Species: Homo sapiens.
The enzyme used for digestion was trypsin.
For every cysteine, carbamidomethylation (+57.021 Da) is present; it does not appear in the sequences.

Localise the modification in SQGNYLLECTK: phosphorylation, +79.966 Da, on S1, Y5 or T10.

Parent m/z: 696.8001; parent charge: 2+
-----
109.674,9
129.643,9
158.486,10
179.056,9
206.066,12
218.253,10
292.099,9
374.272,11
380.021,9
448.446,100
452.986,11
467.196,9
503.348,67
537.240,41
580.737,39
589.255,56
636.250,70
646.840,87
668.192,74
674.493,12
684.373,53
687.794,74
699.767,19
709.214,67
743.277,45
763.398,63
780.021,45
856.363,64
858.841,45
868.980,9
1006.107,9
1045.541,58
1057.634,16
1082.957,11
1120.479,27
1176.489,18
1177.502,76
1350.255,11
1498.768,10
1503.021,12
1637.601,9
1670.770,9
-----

Y5 bears the modification, and the peptide is SQGNY(ph)LLECTK. y9++ at 589.255, y8 at 1120.479 and y9 at 1177.502 can be matched with the modification on Y5, but not with it on S1. Judged by b6 at 743.277, y6 at 763.398 and b7 at 856.363, the fit is to Y5 and not to T10.

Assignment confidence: 99%
Ion assignments: y4 537.240, y6 763.398, y8 1120.479, y9 1177.502, y9++ 589.255, b6 743.277, b7 856.363, y9-NH3++ 580.737, precursor-H2O++ 687.794